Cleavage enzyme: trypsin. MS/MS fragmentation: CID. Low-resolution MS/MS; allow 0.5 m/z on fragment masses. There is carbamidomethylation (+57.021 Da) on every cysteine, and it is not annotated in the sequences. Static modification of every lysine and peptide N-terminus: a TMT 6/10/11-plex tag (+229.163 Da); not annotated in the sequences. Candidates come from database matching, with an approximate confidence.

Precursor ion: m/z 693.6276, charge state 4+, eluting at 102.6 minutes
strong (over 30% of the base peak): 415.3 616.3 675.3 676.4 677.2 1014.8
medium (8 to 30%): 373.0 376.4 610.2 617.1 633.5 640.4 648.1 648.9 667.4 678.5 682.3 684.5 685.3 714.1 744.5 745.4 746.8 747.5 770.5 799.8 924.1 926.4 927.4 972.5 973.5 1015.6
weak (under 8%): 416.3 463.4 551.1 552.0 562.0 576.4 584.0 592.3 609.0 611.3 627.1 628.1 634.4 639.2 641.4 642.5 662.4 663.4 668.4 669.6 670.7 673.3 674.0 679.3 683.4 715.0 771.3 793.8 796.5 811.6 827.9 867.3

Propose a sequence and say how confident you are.
- DDVFGYPQQFEDKPALSK 99%

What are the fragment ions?
y5++ (373.0), y1 (376.4), y2 (463.4), y3 (576.4), y12+++ (616.3), b9++ (640.4), b10++ (714.1), y5 (744.5), y9++ (746.8), b6 (926.4), b6 isotope (927.4), b13++ (1014.8)